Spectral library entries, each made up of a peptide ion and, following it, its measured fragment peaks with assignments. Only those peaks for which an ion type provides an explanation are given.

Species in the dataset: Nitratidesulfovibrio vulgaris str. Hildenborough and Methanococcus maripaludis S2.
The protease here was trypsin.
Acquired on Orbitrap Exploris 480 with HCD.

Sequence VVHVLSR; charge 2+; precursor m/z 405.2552
110.072 40 Imm-H
112.087 2 Imm-R-NH3
158.093 3 y1-NH3
171.150 25 a2
175.120 24 y1
199.145 4 b2
209.141 10 int VH-CO
237.136 16 int VH
262.152 3 y2
297.182 1 y5-H2O++
306.186 100 y5++
336.205 15 b3
355.720 18 y6++
375.237 29 y3
435.272 2 b4
474.306 55 y4
594.338 2 y5-NH3
611.365 57 y5
710.440 5 y6
Match probability: 99%

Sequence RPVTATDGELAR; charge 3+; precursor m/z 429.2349
102.055 21 Imm-E
175.120 41 y1
246.157 48 y2
254.152 67 b5-H2O++
353.225 55 b3
359.242 82 y3
423.232 13 precursor-H2O+++
436.267 50 b4-H2O
454.277 54 b4
488.289 31 y4
497.322 35 a5
525.316 90 b5
545.311 100 y5
626.372 18 b6
642.331 16 y6-H2O
660.334 75 y6
741.391 19 b7
744.349 47 y7-NH3
761.387 26 y7
798.417 13 b8
Match probability: 99%

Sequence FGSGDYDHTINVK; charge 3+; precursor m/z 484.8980
110.071 3 Imm-H
117.066 1 int GS-CO
120.081 100 Imm-F
129.102 10 y1-H2O
130.086 8 y1-NH3
136.076 8 Imm-Y
145.061 4 int GS
147.113 13 y1
177.103 8 a2
205.098 9 b2
215.140 2 int TI
246.181 4 y2
260.088 3 int SGD
317.111 2 int GSGD
343.200 2 y3-NH3
356.210 3 y6++
360.226 5 y3
413.726 2 y7++
473.310 3 y4
495.257 6 y8++
552.770 4 y9++
572.278 1 y10-H2O++
574.357 7 y5
581.280 10 y10++
615.798 2 y11-H2O++
624.797 12 y11++
644.304 10 y12-H2O++
653.308 23 y12++
711.416 6 y6
826.443 7 y7
Match probability: 99%